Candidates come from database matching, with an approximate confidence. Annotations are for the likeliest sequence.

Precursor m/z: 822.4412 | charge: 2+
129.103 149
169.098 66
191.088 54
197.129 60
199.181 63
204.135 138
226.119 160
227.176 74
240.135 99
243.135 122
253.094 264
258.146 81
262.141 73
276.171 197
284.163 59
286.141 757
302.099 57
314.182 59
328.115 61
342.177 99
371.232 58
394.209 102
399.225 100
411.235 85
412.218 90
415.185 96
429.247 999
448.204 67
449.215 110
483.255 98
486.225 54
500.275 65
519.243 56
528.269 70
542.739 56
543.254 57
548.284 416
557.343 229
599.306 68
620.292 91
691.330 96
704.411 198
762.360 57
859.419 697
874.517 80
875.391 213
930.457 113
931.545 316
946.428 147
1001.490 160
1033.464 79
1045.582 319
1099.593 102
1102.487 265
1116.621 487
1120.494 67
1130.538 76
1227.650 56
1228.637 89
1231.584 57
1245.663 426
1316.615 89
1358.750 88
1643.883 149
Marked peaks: y2+ at 204.14, y4+ at 429.25, y5+ at 557.34, y6+ at 704.41, y8+ at 874.52, y9+ at 931.55, y10+ at 1045.58, y11+ at 1116.62, y12+ at 1245.66, y13+ at 1358.75, b3+ at 286.14, b4+ at 399.23, b5+ at 528.27, b6+ at 599.31, y1-H2O+ at 129.10, y3-H2O+ at 314.18, y4-H2O+ at 411.24, y4-NH3+ at 412.22, y11-NH3+ at 1099.59, y12-H2O+ at 1227.65, y12-NH3+ at 1228.64, a3+ at 258.15, a4+ at 371.23, a5+ at 500.28, p+ at 1643.88, internal LL-CO at 199.18, internal PQ at 226.12, internal LL at 227.18, internal LE at 243.14, internal FK at 276.17, internal NGGI at 342.18
Likeliest peptide: GDLLEANGGIFKPQGK
Conf.: 99%
Modifications: none
Share of listed intensity explained: 59%
From protein: Malate dehydrogenase (mdh1, A0ABY3Z0G5)
Residues: 100-115
Taxon: Streptomyces rimosus
Precursor neutral mass: 1642.868 Da
Residues the ladder does not order: G1-L3, G9-I10, P13-Q14, G15-K16

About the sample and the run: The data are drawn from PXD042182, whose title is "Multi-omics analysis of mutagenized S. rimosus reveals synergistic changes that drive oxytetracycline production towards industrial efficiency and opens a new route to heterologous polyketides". The sample analysed here came from Streptomyces rimosus subsp. rimosus. Proteolytic enzyme: trypsin. Tandem mass spectra were obtained on Q Exactive HF. Where isotope peaks gave a fragment's charge, it was converted to its singly charged m/z.